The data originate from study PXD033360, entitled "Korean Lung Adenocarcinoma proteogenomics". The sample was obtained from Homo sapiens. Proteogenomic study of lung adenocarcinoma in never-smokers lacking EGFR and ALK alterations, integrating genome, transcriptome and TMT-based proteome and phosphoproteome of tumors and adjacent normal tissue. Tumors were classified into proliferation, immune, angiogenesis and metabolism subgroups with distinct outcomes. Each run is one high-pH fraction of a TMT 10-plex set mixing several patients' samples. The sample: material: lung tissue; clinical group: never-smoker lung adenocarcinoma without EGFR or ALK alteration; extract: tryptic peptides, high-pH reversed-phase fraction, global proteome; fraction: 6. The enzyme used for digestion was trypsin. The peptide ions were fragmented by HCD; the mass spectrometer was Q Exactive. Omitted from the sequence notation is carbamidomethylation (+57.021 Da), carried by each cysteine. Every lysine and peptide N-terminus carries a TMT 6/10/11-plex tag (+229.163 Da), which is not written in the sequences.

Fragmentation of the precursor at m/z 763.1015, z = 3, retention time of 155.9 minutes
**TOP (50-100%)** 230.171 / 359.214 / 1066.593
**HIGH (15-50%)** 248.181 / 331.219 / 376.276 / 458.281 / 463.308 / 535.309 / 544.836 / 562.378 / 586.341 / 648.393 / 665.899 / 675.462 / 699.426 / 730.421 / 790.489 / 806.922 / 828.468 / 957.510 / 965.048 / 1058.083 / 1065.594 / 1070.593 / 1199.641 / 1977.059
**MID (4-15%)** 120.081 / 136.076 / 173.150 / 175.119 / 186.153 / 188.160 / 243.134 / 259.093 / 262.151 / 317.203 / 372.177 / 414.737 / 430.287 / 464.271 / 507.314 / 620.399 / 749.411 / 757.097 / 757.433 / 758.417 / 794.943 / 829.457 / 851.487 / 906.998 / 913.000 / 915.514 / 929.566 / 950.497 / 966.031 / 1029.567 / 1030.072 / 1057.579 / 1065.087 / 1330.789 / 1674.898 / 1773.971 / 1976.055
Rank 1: EVQLEELEAARDLVSK
ID confidence: almost certain
Modifications: only the fixed ones; Formula: C94[13C]8H173N23[15N]2O33; Precursor error: -0.4 ppm; Cleavages seen: 13 of 15; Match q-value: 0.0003; From protein: Galactokinase (GALK1, P51570); Position in protein: 257-272; Species: Homo sapiens; Measured neutral mass: 2286.283 Da; Residues whose order the peaks leave open: A9-R11
Labelled peaks: cleaved tag at 230.171; internal-LE at 243.134; internal-EE at 259.093; a1 at 331.219; b1 at 359.214; internal-LEE at 372.177; y1 at 376.276; a2 at 430.287; b2 at 458.281; y2 at 463.308; y8(2+) at 544.836; y3 at 562.378; b3 at 586.341; y10(2+) at 665.899; y4 at 675.462; b4 at 699.426; y11(2+) at 730.421; b11(2+) at 749.411; prec-18(3+) at 757.097; prec-17(3+) at 757.433; y5 at 790.489; y12(2+) at 794.943; b12(2+) at 806.922; b5 at 828.468; y13(2+) at 851.487; y14-17(2+) at 906.998; b14(2+) at 913.000; y14(2+) at 915.514; y6-17 at 929.566; b6 at 957.510; y15(2+) at 965.048; b7 at 1070.593; b8 at 1199.641; y10 at 1330.789